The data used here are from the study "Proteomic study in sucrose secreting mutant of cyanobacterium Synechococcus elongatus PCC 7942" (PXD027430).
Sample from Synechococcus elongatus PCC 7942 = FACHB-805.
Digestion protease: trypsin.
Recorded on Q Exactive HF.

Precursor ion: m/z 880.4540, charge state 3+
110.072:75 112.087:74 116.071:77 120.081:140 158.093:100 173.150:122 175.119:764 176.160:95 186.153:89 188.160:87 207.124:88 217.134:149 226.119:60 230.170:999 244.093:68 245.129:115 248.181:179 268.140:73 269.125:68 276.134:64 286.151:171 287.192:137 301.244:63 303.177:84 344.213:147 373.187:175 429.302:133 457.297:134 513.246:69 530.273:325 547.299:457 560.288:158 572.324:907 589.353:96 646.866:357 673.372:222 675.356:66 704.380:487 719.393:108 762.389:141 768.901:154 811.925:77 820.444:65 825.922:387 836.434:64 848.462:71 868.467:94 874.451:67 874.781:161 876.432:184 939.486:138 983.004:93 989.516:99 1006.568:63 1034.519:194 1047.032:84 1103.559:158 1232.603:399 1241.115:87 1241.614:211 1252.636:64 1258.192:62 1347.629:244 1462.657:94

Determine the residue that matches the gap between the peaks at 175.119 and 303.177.
Observed difference: 128.058. Matching residue: glutamine (Q). Residue mass: 128.059.

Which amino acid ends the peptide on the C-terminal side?
Arginine, i.e. R.

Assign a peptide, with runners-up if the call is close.
[TMT6plex]-GGLDFTK[TMT6plex]DDENINSQPFQR (99%)

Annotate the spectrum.
112.087 immonium R-NH3 | 120.081 immonium F | 158.093 y1-NH3 | 175.119 y1 | 217.134 int. PF-CO | 226.119 int. QP | 230.170 tag ion | 244.093 int. EN | 245.129 int. PF | 276.134 int. FQ | 286.151 y2-NH3 | 287.192 b1 | 303.177 y2 | 344.213 b2 | 373.187 y6-NH3++ | 429.302 a3 | 457.297 b3 | 530.273 y4-NH3 | 547.299 y4 | 572.324 b4 | 589.353 b7++ | 646.866 b8++ | 675.356 y5 | 704.380 b9++ | 719.393 b5 | 762.389 y6 | 768.901 b10++ | 820.444 b6 | 825.922 b11++ | 874.451 p-H2O+++ | 874.781 p-NH3+++ | 876.432 y7 | 939.486 b13++ | 983.004 b14++ | 989.516 y8 | 1034.519 y15++ | 1047.032 b15++ | 1103.559 y9 | 1232.603 y10 | 1347.629 y11 | 1462.657 y12